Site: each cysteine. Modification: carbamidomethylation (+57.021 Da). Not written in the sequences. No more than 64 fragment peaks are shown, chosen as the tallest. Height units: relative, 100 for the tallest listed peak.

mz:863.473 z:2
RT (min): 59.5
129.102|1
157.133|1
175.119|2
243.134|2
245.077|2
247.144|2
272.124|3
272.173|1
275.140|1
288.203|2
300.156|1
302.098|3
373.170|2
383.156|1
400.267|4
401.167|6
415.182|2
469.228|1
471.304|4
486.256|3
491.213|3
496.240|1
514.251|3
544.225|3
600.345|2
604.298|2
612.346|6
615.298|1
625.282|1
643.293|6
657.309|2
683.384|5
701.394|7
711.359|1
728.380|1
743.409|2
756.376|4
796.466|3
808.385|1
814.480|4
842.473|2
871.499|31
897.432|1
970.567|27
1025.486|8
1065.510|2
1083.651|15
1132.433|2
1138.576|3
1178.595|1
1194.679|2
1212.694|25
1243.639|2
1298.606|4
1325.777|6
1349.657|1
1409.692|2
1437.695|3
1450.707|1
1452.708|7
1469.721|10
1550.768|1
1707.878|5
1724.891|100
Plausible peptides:
1. VGDEIEIVGLTEAPRK (confidence 0.99)
Modifications: none | Calculated mass: 1724.9309 Da | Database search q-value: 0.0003
Labelled peaks:
129.102 a2
243.134 internal-EI
245.077 internal-DE
272.124 b3
302.098 internal-GDE
373.170 a4
383.156 b4-H2O
400.267 y3
401.167 b4
415.182 internal-GDEI
471.304 y4
486.256 a5
496.240 b5-H2O
514.251 b5
600.345 y5
615.298 a6
625.282 b6-H2O
643.293 b6
683.384 y6-H2O
701.394 y6
728.380 a7
756.376 b7
796.466 y7-H2O
814.480 y7
871.499 y8
970.567 y9
1083.651 y10
1194.679 y11-H2O
1212.694 y11
1325.777 y12

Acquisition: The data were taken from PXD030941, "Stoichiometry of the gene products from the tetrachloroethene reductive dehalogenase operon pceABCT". Enzymatic digestion was performed using trypsin. Spectra were acquired on Orbitrap Exploris 480.